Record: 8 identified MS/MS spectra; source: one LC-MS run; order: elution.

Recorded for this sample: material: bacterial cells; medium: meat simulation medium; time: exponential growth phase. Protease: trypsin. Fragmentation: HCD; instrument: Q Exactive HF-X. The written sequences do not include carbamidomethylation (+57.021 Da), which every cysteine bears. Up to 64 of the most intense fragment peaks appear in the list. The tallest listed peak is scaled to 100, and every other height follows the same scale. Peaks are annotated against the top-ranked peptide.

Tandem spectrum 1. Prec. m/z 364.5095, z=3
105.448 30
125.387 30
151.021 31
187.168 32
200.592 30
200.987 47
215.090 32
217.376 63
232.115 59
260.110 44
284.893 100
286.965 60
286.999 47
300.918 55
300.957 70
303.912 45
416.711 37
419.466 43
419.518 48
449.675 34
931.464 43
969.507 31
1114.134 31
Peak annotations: {"931.464": "y(8)", "260.110": "b(2)", "232.115": "a(2)"}
Shortlist: {"CVLSNHM[Oxidation]SK": "90%"}
Precursor error: +15.3 ppm
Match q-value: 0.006
Protein: Collagenase-like protease (yrrO, A0A1D2LTC6)

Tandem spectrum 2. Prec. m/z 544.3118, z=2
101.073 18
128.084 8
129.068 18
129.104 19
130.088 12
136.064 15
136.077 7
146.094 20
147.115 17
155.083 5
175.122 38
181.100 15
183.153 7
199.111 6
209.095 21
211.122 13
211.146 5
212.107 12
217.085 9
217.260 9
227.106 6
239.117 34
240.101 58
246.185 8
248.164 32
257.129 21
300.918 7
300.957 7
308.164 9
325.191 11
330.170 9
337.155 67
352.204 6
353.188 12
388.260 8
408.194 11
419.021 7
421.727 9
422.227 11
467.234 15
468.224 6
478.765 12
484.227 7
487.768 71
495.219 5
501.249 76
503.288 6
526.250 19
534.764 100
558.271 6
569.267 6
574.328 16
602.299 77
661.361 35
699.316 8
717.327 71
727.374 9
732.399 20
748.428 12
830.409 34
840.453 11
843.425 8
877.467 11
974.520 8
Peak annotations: {"147.115": "y(1)", "248.164": "y(2)", "748.428": "y(7)", "877.467": "y(8)", "974.520": "y(9)", "487.768": "y(9)²⁺", "211.146": "b(2)", "840.453": "b(8)", "129.104": "y(1)-H2O", "130.088": "y(1)-NH3", "478.765": "y(9)-H2O²⁺", "183.153": "a(2)"}
Shortlist: {"LPETGKVDTK": "99%"}
Precursor error: +15.6 ppm
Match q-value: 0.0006

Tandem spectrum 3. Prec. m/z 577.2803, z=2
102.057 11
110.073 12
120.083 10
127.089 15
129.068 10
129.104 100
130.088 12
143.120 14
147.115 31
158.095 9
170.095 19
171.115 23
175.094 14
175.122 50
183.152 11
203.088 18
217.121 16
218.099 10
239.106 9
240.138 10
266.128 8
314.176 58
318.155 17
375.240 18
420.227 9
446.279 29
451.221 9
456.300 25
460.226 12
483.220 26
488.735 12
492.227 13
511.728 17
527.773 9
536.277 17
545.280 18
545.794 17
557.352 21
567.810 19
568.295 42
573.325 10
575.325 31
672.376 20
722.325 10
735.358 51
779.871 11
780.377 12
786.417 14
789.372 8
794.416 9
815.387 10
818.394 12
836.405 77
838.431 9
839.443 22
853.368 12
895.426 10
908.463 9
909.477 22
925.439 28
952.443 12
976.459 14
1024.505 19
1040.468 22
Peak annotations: {"175.122": "y(1)", "375.240": "y(3)", "446.279": "y(4)", "575.325": "y(5)", "735.358": "y(6)", "836.405": "y(7)", "492.227": "y(8)²⁺", "1040.468": "y(9)", "171.115": "b(2)", "318.155": "b(3)", "158.095": "y(1)-NH3", "818.394": "y(7)-H2O", "460.226": "y(8)-CH4SO²⁺", "483.220": "y(8)-H2O²⁺", "511.728": "y(9)-H2O²⁺", "143.120": "a(2)", "545.280": "parent-CH4SO²⁺", "102.057": "imm. E"}
Shortlist: {"LGM[Oxidation]TCEATVR": "99%"}
Precursor error: +16.7 ppm
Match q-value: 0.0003

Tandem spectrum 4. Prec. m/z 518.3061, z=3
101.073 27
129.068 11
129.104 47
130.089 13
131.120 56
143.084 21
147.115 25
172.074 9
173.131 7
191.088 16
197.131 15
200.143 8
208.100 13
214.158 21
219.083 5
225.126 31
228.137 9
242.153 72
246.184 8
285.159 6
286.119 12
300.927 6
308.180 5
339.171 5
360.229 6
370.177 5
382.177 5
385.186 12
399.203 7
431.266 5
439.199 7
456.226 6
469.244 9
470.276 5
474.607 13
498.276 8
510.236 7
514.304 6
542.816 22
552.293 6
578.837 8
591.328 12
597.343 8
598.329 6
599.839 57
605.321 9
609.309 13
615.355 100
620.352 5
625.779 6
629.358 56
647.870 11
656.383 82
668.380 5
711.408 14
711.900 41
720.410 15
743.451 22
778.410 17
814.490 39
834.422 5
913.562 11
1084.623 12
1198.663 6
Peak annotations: {"147.115": "y(1)", "246.184": "y(2)", "360.229": "y(3)", "431.266": "y(4)", "615.355": "y(6)", "308.180": "y(6)²⁺", "743.451": "y(7)", "814.490": "y(8)", "913.562": "y(9)", "514.304": "y(10)²⁺", "1084.623": "y(11)", "542.816": "y(11)²⁺", "1198.663": "y(12)", "599.839": "y(12)²⁺", "656.383": "y(13)²⁺", "720.410": "y(14)²⁺", "242.153": "b(2)", "597.343": "b(12)²⁺", "129.104": "y(1)-H2O", "130.089": "y(1)-NH3", "598.329": "y(6)-NH3", "591.328": "y(12)-NH3²⁺", "647.870": "y(13)-NH3²⁺", "711.408": "y(14)-H2O²⁺", "711.900": "y(14)-NH3²⁺", "225.126": "b(2)-NH3", "214.158": "a(2)", "172.074": "internal-NG", "200.143": "internal-AK", "228.137": "internal-IN", "285.159": "internal-ING", "286.119": "internal-NGN", "370.177": "internal-PSAN", "385.186": "internal-NGNV", "399.203": "internal-INGN", "469.244": "internal-PSANV", "101.073": "imm. Q"}
Shortlist: {"IQINGNVAKPSANVK": "99%"}
Precursor error: +14.9 ppm
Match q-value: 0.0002
Protein: RQC P-site tRNA stabilizing factor (hslR, A0A1D2L6X0)

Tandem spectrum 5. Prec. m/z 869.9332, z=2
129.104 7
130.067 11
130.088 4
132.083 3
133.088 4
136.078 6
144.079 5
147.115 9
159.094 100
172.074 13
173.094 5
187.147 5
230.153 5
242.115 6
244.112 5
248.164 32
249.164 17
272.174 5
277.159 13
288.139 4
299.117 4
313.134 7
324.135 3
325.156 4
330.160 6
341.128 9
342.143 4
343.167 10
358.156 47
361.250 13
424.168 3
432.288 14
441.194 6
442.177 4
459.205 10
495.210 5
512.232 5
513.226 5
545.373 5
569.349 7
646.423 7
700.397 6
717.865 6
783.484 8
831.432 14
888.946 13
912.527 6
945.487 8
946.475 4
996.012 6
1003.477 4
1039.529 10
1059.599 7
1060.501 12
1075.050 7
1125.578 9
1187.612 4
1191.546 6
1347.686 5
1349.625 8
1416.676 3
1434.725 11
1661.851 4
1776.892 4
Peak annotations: {"272.174": "y(2)", "569.349": "y(5)", "700.397": "y(6)", "946.475": "y(8)", "1003.477": "y(9)", "1060.501": "y(10)", "1191.546": "y(11)", "1349.625": "y(13)", "277.159": "b(2)", "249.164": "a(2)", "136.078": "imm. Y"}
Shortlist: {"YIIGTMGGMDMPLSPR": "90%"}
Precursor error: +15.3 ppm
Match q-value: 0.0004
Probably co-isolated: NGWTASTIDGGLSCQFEHTLAITK, charge 3, m/z 869.77; its peaks: y(1) 147.115, b(2) 172.074, y(2) 248.164, b(3) 358.156, y(3) 361.250, y(4) 432.288, b(4) 459.205, y(5) 545.373, y(6) 646.423, y(7) 783.484, y(8) 912.527, y(9) 1059.599, y(11) 1347.686, y(12) 1434.725, y(15) 1661.851

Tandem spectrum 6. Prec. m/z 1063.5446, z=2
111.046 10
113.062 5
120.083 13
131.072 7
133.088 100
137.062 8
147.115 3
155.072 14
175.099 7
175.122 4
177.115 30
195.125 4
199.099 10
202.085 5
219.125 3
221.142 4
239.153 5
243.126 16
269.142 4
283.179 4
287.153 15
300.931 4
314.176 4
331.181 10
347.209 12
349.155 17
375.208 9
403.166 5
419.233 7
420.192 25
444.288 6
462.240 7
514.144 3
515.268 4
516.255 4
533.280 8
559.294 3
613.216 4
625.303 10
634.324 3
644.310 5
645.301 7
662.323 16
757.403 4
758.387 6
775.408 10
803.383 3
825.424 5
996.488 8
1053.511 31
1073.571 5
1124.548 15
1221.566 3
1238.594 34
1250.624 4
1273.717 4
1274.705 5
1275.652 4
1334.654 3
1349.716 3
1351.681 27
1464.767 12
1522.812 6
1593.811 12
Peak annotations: {"175.122": "y(1)", "347.209": "y(3)", "462.240": "y(4)", "625.303": "y(5)", "825.424": "y(7)", "996.488": "y(9)", "1053.511": "y(10)", "1124.548": "y(11)", "1238.594": "y(12)", "1351.681": "y(13)", "1464.767": "y(14)", "1593.811": "y(15)", "202.085": "b(2)", "349.155": "b(3)", "420.192": "b(4)", "533.280": "b(5)", "662.323": "b(6)", "775.408": "b(7)", "1073.571": "b(10)", "1221.566": "y(12)-NH3", "1334.654": "y(13)-NH3", "403.166": "b(4)-NH3", "515.268": "b(5)-H2O", "516.255": "b(5)-NH3", "644.310": "b(6)-H2O", "645.301": "b(6)-NH3", "757.403": "b(7)-H2O", "758.387": "b(7)-NH3", "634.324": "a(6)", "314.176": "internal-AIE", "419.233": "internal-SFAI", "120.083": "imm. F"}
Shortlist: {"NSFAIEIINAGGNSIYDTAR": "99%"}
Precursor error: +14.4 ppm
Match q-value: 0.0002

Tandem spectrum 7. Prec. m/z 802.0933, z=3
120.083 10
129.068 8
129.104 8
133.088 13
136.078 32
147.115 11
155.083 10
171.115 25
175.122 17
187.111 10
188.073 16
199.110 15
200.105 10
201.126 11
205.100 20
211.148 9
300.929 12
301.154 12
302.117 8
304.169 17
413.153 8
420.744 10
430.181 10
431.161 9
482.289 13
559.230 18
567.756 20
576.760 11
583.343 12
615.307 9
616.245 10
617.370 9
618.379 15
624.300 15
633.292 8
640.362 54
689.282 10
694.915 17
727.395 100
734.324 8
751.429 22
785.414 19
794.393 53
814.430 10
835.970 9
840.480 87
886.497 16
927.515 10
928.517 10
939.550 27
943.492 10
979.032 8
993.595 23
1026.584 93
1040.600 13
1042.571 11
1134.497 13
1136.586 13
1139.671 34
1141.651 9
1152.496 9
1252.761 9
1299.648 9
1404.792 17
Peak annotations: {"175.122": "y(1)", "482.289": "y(4)", "583.343": "y(5)", "640.362": "y(6)", "727.395": "y(7)", "840.480": "y(8)", "420.744": "y(8)²⁺", "939.550": "y(9)", "1026.584": "y(10)", "1139.671": "y(11)", "1252.761": "y(12)", "835.970": "y(16)²⁺", "886.497": "y(17)²⁺", "979.032": "y(19)²⁺", "129.068": "b(2)", "200.105": "b(3)", "301.154": "b(4)", "734.324": "b(8)", "430.181": "b(5)-H2O", "616.245": "b(7)-NH3", "1134.497": "b(12)-H2O", "155.083": "internal-GP", "187.111": "internal-SV", "201.126": "internal-IS", "136.078": "imm. Y"}
Shortlist: {"GAATM[Oxidation]NATGPYTLISVISGTGHIR": "99%"}
Precursor error: +15.1 ppm
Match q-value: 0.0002
Protein: Mannose-6-phosphate isomerase (manA, A0A1D2LZA3)

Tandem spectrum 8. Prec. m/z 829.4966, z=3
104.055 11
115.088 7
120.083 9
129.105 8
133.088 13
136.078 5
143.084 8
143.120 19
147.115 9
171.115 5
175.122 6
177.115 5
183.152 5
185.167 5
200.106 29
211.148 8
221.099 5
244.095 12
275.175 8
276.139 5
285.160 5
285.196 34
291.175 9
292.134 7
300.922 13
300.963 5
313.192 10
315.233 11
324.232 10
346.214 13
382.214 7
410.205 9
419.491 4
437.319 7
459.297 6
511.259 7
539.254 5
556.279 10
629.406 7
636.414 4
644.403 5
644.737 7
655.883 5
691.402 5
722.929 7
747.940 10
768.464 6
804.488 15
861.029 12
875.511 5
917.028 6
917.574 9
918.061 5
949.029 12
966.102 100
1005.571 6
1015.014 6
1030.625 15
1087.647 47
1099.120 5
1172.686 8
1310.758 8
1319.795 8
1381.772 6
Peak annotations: {"147.115": "y(1)", "275.175": "y(2)", "346.214": "y(3)", "459.297": "y(4)", "629.406": "y(6)", "1310.758": "y(12)", "655.883": "y(12)²⁺", "691.402": "y(13)²⁺", "747.940": "y(14)²⁺", "804.488": "y(15)²⁺", "861.029": "y(16)²⁺", "917.574": "y(17)²⁺", "966.102": "y(18)²⁺", "1030.625": "y(19)²⁺", "1087.647": "y(20)²⁺", "143.084": "b(2)", "200.106": "b(3)", "313.192": "b(4)", "556.279": "b(6)", "129.105": "y(1)-H2O", "410.205": "b(5)-NH3", "539.254": "b(6)-NH3", "115.088": "a(2)", "285.196": "a(4)", "143.120": "internal-GI-CO", "171.115": "internal-GI", "183.152": "internal-PI-CO", "211.148": "internal-PI", "244.095": "internal-NE", "285.160": "internal-GIN", "324.232": "internal-PII", "437.319": "internal-PIII"}
Shortlist: {"AAGINEPIIILAPIRAEDVAIAQK": "99%"}
Precursor error: +16.5 ppm
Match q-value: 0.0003